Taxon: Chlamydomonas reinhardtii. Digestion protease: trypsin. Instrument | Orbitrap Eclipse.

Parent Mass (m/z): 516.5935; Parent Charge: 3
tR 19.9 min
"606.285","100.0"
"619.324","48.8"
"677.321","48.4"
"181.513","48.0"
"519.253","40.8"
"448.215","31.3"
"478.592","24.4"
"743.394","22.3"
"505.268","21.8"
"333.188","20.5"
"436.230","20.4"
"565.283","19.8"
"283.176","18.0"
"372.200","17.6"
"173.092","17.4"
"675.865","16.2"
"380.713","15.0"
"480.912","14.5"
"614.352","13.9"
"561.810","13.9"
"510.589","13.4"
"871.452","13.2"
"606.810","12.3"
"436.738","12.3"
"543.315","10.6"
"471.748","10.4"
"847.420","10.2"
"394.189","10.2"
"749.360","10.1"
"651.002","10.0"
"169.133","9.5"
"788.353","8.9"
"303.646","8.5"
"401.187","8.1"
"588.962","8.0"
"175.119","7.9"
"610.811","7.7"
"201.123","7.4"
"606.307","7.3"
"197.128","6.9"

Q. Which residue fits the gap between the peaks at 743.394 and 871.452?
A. They sit 128.058 apart, and that matches glutamine (Q) (residue mass 128.059).

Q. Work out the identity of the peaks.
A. 173.092 b_2; 175.119 y_1; 283.176 b_3-H2O; 303.646 y_6^2+; 333.188 y_3; 372.200 b_7^2+; 394.189 y_8-H2O^2+; 436.230 b_8^2+; 448.215 y_4; 471.748 b_9^2+; 510.589 prec-H2O^3+; 519.253 y_5; 543.315 b_5; 606.285 y_6; 614.352 b_6; 677.321 y_7; 743.394 b_7; 788.353 y_8-NH3; 871.452 b_8

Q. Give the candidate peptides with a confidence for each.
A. TAKLEAEQASADSAR
Chance of being right: 0.99

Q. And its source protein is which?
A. C2 NT-type domain-containing protein (CHLRE_09g392655v5, A0A2K3DEA8), residues 666 to 680.

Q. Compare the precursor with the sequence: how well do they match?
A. Theoretical m/z = 516.5935, thus error = 0.0 ppm.